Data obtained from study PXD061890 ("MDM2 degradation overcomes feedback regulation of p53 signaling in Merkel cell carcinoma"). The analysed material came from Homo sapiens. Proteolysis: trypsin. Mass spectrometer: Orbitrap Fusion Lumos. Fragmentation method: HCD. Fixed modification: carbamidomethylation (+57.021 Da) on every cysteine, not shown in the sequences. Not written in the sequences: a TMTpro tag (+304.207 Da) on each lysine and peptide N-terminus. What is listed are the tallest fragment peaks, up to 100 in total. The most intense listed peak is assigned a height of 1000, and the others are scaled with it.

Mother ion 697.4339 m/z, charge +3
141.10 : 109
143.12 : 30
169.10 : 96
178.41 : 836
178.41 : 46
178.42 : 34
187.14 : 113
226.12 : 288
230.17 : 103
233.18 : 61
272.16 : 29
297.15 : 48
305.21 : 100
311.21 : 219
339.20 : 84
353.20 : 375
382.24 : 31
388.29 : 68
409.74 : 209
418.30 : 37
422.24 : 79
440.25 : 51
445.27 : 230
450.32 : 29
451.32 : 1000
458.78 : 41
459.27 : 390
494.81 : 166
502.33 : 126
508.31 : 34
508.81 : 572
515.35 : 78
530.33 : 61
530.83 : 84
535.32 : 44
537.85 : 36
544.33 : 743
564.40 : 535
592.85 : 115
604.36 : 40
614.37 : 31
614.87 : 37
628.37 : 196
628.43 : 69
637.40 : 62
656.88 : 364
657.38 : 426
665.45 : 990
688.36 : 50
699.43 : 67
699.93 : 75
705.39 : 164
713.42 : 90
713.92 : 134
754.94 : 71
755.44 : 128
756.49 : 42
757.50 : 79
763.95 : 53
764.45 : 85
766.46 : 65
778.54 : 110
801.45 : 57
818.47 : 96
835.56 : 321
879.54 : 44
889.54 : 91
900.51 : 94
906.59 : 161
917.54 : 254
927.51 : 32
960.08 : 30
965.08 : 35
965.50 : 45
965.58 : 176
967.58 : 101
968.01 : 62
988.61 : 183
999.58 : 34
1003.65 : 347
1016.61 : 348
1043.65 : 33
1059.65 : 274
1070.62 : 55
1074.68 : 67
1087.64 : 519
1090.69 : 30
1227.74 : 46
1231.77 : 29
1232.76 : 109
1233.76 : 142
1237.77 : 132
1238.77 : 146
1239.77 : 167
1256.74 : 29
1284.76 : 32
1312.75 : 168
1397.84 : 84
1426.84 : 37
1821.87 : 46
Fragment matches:
- y1, 451.32
- y2, 564.40
- y3, 665.45
- y4, 778.54
- y5, 835.56
- y6, 906.59
- y7, 1003.65
- y7++, 502.33
- y8, 1074.68
- y8++, 537.85
- b3, 705.39
- b3++, 353.20
- b4, 818.47
- b4++, 409.74
- b5, 917.54
- b5++, 459.27
- b6, 1016.61
- b6++, 508.81
- b7, 1087.64
- b7++, 544.33
- b8++, 592.85
- b9++, 628.37
- b10, 1312.75
- b10++, 656.88
- b11++, 713.42
- b12++, 763.95
- b3-NH3, 688.36
- b4-NH3, 801.45
- b5-NH3, 900.51
- b6-NH3, 999.58
- b7-NH3, 1070.62
- b7-H2O++, 535.32
- b12-H2O++, 754.94
- a5, 889.54
- a6, 988.61
- a7, 1059.65
- a10, 1284.76
- internal-AP-CO, 141.10
- internal-AP, 169.10
- internal-PAG, 226.12
- internal-GIT, 272.16
- internal-APAG, 297.15
- internal-VAPA, 339.20
- internal-PAGIT, 440.25
- cleaved tag, 305.21
- b10++ isotope, 657.38
- b11++ isotope, 713.92
- b12-H2O++ isotope, 755.44
- b12++ isotope, 764.45
Peptide call: REDLVVAPAGITLK (firm)
Molecular formula: C82[13C]14H166N20[15N]4O26
Calculated monoisotopic mass: 2089.2756 Da
Error: +2.0 ppm
Cleavages seen: 11 of 13
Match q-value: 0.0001
Observed mass: 2089.280 Da